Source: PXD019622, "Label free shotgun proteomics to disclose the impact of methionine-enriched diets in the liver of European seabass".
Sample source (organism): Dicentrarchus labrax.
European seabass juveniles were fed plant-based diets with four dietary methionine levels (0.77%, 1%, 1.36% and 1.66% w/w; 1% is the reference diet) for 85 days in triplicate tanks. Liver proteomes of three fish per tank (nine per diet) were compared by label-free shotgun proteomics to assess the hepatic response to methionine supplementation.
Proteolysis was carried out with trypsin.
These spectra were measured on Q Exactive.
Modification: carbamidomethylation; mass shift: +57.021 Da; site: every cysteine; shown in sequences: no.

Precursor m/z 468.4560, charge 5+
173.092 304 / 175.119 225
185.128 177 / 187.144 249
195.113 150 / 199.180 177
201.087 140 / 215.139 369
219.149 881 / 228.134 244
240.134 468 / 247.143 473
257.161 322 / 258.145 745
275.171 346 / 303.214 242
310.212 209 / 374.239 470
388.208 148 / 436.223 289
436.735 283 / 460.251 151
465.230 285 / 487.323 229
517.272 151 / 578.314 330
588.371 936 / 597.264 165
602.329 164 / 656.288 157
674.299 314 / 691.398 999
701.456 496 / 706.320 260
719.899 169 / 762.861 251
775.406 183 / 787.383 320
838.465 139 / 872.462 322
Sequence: IAEKESEIEDKDHLITLVQK
Certainty: 0.90
Elemental formula: C102H172N26O36
Calculated monoisotopic mass: 2337.2428 Da
Error: +0.4 ppm
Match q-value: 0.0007
Stretches of unproven order: I1-A2, E3-E7, E9-H13, Q19-K20
Assignments: 185.13 = b_2, 257.16 = y_2-H2O, 258.15 = y_2-NH3, 275.17 = y_2, 374.24 = y_3, 487.32 = y_4, 588.37 = y_5, 701.46 = y_6, 719.90 = y_12++, 762.86 = b_13++, 787.38 = b_7